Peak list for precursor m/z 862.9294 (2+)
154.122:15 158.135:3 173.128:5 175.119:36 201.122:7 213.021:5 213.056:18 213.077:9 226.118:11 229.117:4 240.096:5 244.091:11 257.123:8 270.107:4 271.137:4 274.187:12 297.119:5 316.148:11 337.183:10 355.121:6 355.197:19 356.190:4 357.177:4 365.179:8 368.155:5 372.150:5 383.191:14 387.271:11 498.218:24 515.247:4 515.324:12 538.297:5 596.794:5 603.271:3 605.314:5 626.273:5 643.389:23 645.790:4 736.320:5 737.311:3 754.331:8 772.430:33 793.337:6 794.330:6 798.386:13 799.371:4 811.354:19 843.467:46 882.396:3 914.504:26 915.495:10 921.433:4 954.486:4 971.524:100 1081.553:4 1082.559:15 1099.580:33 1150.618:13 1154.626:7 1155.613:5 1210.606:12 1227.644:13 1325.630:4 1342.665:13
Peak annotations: y1 = 175.119 | y2 = 274.187 | y3 = 387.271 | y4 = 515.324 | y5 = 643.389 | y6 = 772.430 | y7 = 843.467 | y8 = 914.504 | y9 = 971.524 | y10 = 1099.580 | y11 = 1227.644 | y12 = 1342.665 | b3 = 270.107 | b4 = 383.191 | b5 = 498.218 | b6 = 626.273 | b7 = 754.331 | b8 = 811.354 | b9 = 882.396 | y10-NH3 = 1082.559 | y11-NH3 = 1210.606 | y11-H2O 2+ = 605.314 | y12-NH3 = 1325.630 | b4-H2O = 365.179 | b7-H2O = 736.320 | b7-NH3 = 737.311 | b8-H2O = 793.337 | b8-NH3 = 794.330 | a4 = 355.197 | internal-SL-CO = 173.128 | internal-SL = 201.122 | internal-LD = 229.117 | internal-DQ = 244.091 | internal-QQ = 257.123 | internal-SLD = 316.148 | internal-LDQ = 357.177 | internal-DQQ = 372.150
Matches:
1) (-17.03)-QASLDQQGAAEQQLVR 99%
Modifications: cyclisation to pyroglutamate on the N-terminus
Calculated monoisotopic mass: 1723.8489 Da
Mass error: -2.7 ppm
Bond coverage: 13 of 15
Species: Chlamydomonas reinhardtii

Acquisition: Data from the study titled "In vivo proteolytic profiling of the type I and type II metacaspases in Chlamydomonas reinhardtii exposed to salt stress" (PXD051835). Derived from Chlamydomonas reinhardtii. The protein sample was treated with trypsin for digestion. Precursors were fragmented using HCD; instrument: Q Exactive HF.